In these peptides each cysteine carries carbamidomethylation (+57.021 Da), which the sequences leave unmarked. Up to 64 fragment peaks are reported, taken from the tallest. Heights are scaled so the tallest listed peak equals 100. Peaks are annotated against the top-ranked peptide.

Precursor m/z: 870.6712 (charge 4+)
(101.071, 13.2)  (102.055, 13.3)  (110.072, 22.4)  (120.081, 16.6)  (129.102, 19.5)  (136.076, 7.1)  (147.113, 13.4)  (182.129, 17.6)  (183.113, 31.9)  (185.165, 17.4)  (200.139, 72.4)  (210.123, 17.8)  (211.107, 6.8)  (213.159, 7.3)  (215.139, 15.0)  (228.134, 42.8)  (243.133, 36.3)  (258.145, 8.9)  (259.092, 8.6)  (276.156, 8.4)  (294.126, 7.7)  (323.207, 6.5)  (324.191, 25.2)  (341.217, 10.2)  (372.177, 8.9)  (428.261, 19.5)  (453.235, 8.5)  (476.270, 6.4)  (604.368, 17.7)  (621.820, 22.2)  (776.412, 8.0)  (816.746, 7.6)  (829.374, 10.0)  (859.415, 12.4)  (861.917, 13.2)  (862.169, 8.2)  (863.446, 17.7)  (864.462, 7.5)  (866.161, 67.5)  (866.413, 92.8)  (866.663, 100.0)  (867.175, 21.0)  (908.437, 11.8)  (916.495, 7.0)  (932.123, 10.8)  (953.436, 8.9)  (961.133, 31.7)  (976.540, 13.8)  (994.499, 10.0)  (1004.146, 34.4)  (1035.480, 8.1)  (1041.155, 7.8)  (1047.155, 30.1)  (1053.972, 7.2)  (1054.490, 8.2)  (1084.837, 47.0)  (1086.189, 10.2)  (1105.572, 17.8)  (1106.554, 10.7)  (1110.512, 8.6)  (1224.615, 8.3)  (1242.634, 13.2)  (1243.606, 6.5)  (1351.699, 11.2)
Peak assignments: 147.113 -> y1+ +K; 276.156 -> y2+ +E; 476.270 -> y4+ +SL; 604.368 -> y5+ +K; 776.412 -> y7+ +GD; 863.446 -> y8+ +S; 976.540 -> y9+ +L; 1105.572 -> y10+ +E; 1242.634 -> y11+ +H; 621.820 -> y11++; 859.415 -> y22+++; 908.437 -> y23+++ +F; 932.123 -> y24+++ +A; 961.133 -> y25+++ +S; 1004.146 -> y26+++ +E; 1047.155 -> y27+++ +E; 1084.837 -> y28+++ +L; 228.134 -> b2+ +QV; 341.217 -> b3+ +L; 129.102 -> y1-H2O+; 258.145 -> y2-H2O+; 1224.615 -> y11-H2O+; 210.123 -> b2-H2O+; 211.107 -> b2-NH3+; 323.207 -> b3-H2O+; 324.191 -> b3-NH3+; 453.235 -> b4-NH3+; 1053.972 -> b18-H2O++; 1110.512 -> b19-H2O++; 101.071 -> a1+; 200.139 -> a2+; 866.161 -> prec-H2O++++; 866.413 -> prec-NH3++++; 185.165 -> VL-CO internal; 213.159 -> VL internal; 215.139 -> LE-CO internal; 243.133 -> LE internal; 259.092 -> EE internal; 372.177 -> LEE internal; 102.055 -> imm. E; 110.072 -> imm. H; 120.081 -> imm. F; 866.663 -> prec-NH3++++ isotope
First choice: QVLEESAFEEMERDFQGVLHELSGDKSLEK (confidence 99%)
Mods: none
Molecular formula: C150H235N39O54S
Monoisotopic mass: 3478.6562 Da
Precursor error: -0.2 ppm
Bond coverage: 16 of 29
From protein: Cilia- and flagella-associated protein 58 (CFAP58, Q5T655)
Measured neutral mass: 3478.656 Da
Order not shown by the fragments: Q1-V2, E9-L19, G24-D25, S27-L28

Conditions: organism=Homo sapiens. Proteolysis: trypsin. Fragmentation was done with HCD.